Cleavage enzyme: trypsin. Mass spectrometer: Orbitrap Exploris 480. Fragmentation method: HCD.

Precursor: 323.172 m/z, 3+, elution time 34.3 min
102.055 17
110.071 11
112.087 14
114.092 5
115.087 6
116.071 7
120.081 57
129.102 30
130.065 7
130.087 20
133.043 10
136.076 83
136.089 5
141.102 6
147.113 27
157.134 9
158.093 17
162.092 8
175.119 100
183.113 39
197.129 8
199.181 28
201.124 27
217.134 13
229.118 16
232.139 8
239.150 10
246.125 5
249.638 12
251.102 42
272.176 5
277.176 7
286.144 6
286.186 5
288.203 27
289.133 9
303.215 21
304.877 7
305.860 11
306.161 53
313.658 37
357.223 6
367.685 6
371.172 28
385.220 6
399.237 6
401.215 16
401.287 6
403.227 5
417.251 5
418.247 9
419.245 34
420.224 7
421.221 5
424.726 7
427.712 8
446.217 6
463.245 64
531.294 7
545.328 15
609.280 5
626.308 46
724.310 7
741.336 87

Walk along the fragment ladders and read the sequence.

Neutral mass 966.494 Da (precursor m/z 323.172, 3+).

From the C-terminus, the y series, with water plus one proton (19.018) as its origin:
y1 175.119: +156.101 = R
y2 303.215: +128.096 = K
y3 463.245: +160.030 = C(+57.02)
y4 626.308: +163.063 = Y
y5 741.336: +115.028 = D
Mass difference, last y ion to MH+: 226.17 = perhaps L/I + L/I

What the steps support is (226.17 Da)DYC[+57.0215]KR; they leave the rest open.

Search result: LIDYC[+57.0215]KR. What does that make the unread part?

The gap of 226.17 is LI, calculated 226.168.
Whole peptide: calculated 966.496 Da, measured 966.494.

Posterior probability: 99%
Assignments: y1 = 175.119 | y2 = 303.215 | y3 = 463.245 | y4 = 626.308 | y4^2 = 313.658 | y5 = 741.336 | y5^2 = 371.172 | y6^2 = 427.712 | y1-NH3 = 158.093 | y2-NH3 = 286.186 | y3-NH3 = 446.217 | y4-NH3 = 609.280 | y5-NH3 = 724.310 | a2 = 199.181 | internal ID-CO = 201.124 | internal ID = 229.118 | internal C[+57.0215]K = 289.133 | immonium R-NH3 = 112.087 | immonium C(cam) = 133.043 | immonium Y = 136.076